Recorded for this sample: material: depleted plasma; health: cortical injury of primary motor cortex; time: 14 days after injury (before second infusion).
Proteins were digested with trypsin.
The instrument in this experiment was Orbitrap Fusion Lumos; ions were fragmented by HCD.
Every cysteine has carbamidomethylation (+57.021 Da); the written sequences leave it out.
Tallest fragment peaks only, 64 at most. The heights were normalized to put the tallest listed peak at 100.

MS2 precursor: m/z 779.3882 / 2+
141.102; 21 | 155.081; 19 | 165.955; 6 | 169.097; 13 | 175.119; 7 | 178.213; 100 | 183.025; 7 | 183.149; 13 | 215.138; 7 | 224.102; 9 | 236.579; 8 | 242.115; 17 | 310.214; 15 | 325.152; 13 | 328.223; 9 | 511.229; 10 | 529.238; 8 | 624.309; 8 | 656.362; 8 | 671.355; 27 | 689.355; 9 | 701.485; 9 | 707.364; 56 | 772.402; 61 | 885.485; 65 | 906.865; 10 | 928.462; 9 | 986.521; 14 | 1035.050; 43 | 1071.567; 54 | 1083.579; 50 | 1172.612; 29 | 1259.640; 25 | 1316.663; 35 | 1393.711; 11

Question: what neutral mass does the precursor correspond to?
That works out to 1556.762 Da: (m/z − 1.00728) × 2.

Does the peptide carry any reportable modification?
No, nothing to report.

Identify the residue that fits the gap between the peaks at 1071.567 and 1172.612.
The match is threonine (T): gap 101.045, residue mass 101.048.

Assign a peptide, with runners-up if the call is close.
GSPGSTWLTSYVFR
Estimated confidence: high

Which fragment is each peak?
y1 (175.119) | y5 (671.355) | y6 (772.402) | y7 (885.485) | y8 (1071.567) | y9 (1172.612) | y10 (1259.640) | y11 (1316.663) | y12++ (707.364) | b3 (242.115) | b3-H2O (224.102) | int. PG (155.081) | int. LT (215.138) | int. PGSTW (529.238)

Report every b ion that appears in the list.
b3.

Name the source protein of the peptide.
Complement C3 (LOC714514, A0A5F7ZKP5), residues 1156 to 1169 (other genes whose proteins hold it: 1).

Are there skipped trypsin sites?
Zero missed sites.

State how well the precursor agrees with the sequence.
Compared with the calculated m/z (779.3884), the error amounts to -0.3 ppm.